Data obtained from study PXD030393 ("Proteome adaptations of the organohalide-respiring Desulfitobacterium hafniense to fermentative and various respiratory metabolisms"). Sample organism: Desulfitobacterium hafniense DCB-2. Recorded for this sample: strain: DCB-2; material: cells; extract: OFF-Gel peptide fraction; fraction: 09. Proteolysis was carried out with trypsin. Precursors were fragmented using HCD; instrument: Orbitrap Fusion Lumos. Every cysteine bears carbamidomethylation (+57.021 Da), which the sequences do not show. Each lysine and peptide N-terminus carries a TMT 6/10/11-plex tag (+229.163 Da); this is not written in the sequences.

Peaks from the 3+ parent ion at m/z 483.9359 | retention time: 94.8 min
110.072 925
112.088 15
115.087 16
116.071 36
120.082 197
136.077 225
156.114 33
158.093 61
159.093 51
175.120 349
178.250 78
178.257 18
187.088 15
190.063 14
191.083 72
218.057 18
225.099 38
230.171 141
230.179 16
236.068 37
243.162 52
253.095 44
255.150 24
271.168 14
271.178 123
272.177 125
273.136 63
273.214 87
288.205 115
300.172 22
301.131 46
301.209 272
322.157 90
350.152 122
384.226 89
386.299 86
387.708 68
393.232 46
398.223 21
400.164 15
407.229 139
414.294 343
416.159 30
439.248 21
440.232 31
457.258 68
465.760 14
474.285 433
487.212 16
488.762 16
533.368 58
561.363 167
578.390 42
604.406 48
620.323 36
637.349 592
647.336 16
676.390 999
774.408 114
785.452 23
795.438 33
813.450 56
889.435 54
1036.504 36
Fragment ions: b4 676.390; immonium H 110.072; y4 637.349; y3 474.285; y1 175.120; b2 414.294; b1 301.209; immonium Y 136.077; immonium F 120.082; b3 561.363; cleaved tag 230.171; b5++ 407.229; WI-CO internal 272.177; y2-NH3 271.178; YW internal 350.152; y2 288.205; y5 774.408; YW-CO internal 322.157; a1 273.214; a2 386.299; y3-NH3 457.258; y5++ 387.708; HY-CO internal 273.136; y1-NH3 158.093; a3 533.368; b5 813.450; y6 889.435; immonium W 159.093; HY internal 301.131; DH internal 253.095; DH-CO internal 225.099; y4-NH3 620.323; y7 1036.504; b5-H2O 795.438; DHY internal 416.159; a5 785.452; WI internal 300.172; b5-H2O++ 398.223; HYW internal 487.212; b6++ 488.762; FDH internal 400.164; immonium R-NH3 112.088
Best match: ALFDHYWIR (secure)
Error: +6.3 ppm
Source protein: TIGR02678 family protein (Dhaf_2034, B8FRF6)
Location: 13-21
Observed mass: 1448.786 Da